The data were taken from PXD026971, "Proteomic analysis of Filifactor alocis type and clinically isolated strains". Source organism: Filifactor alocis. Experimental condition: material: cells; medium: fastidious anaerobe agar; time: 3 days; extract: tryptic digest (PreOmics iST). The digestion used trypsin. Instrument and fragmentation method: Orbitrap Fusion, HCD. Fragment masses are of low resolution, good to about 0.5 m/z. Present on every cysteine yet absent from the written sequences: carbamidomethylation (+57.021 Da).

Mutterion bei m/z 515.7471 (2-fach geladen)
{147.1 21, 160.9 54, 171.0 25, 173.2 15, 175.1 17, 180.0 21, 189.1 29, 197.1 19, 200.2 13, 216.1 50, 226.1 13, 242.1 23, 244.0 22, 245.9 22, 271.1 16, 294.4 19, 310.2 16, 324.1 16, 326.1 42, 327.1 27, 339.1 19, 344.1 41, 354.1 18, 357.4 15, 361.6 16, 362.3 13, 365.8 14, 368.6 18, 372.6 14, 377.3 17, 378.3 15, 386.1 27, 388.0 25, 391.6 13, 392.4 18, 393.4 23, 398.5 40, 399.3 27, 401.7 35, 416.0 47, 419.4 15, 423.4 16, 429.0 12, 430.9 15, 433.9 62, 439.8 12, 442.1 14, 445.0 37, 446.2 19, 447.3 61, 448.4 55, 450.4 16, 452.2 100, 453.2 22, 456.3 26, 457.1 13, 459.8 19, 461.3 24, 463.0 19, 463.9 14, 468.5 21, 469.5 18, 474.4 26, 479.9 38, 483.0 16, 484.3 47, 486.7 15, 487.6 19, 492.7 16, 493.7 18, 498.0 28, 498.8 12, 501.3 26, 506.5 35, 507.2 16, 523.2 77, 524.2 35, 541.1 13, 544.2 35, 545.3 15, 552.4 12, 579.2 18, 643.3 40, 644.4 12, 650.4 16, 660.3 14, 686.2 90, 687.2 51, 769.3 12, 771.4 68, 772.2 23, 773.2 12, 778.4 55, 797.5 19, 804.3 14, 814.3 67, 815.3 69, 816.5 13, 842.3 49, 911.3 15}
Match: TSAGAVSYM[+15.9949]K
Estimated confidence: near certain, 99%
Modifications: oxidation on M9
Calculated mass: 1029.4801 Da
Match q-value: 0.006
From protein: RNA methyltransferase, TrmH family, group 3 (HMPREF0389_01072, D6GQU7)
Protein positions: 139-148
Neutral mass: 1029.480 Da
Order not fixed by the main ion series: T1-S2, G4-A5, S7-M9
What each peak is: y1 (147.1) | y4 (544.2) | y5 (643.3) | y7 (771.4) | y8 (842.3) | b2 (189.1) | b2-18 (171.0) | b3-18 (242.1) | a2 (160.9) | prec-18^2 (506.5) | y4 13C (545.3) | y5 13C (644.4) | y7 13C (772.2)